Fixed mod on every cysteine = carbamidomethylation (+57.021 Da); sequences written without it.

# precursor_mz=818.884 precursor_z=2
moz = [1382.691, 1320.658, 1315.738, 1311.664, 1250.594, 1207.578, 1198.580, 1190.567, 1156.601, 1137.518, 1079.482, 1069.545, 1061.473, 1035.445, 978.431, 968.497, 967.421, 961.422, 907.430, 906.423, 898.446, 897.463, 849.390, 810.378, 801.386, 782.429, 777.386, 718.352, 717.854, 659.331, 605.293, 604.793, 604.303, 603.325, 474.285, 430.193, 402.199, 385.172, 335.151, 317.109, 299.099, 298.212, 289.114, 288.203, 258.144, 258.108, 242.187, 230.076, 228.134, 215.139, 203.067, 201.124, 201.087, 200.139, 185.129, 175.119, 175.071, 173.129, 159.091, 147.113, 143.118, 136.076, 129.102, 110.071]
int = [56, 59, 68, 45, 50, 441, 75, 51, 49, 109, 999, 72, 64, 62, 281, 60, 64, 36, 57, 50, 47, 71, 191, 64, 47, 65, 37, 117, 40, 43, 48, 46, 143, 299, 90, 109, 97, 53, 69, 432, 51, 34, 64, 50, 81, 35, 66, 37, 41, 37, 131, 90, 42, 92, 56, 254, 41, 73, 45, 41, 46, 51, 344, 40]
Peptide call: SDNLKTEMDEWIR
Match confidence: 0.99
Other contenders: none found
Modifications: none | Calculated monoisotopic mass: 1635.7563 Da | Cleavages seen: 11 of 12 | From protein: PTS system glucose-specific EIICB component (VC_2013, Q9KQI5) | Position in protein: 485-497 | Protein's organism: Vibrio cholerae | Order not fixed by the main ion series: S1-D2
Labelled peaks: 159.09 [imm(W)] | 175.07 [a2+] | 175.12 [y1+] | 200.14 [int NL-CO] | 203.07 [b2+] | 228.13 [int NL] | 230.08 [int DN] | 242.19 [int LK] | 288.20 [y2+] | 289.11 [a3+] | 299.10 [b3-H2O+] | 317.11 [b3+] | 402.20 [a4+] | 430.19 [b4+] | 474.29 [y3+] | 603.33 [y4+] | 659.33 [b6+] | 717.85 [y11++] | 718.35 [y5+] | 810.38 [precursor-NH3++] | 849.39 [y6+] | 978.43 [y7+] | 1061.47 [y8-H2O+] | 1079.48 [y8+] | 1207.58 [y9+] | 1320.66 [y10+]

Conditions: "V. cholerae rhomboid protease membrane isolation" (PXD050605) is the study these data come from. The material is from Vibrio cholerae O1 biovar El Tor str. N16961. Sample details: strain: N16961; material: membrane fraction; fraction: gel band 10. Proteins were digested with trypsin. The spectra were recorded on Orbitrap Fusion Lumos.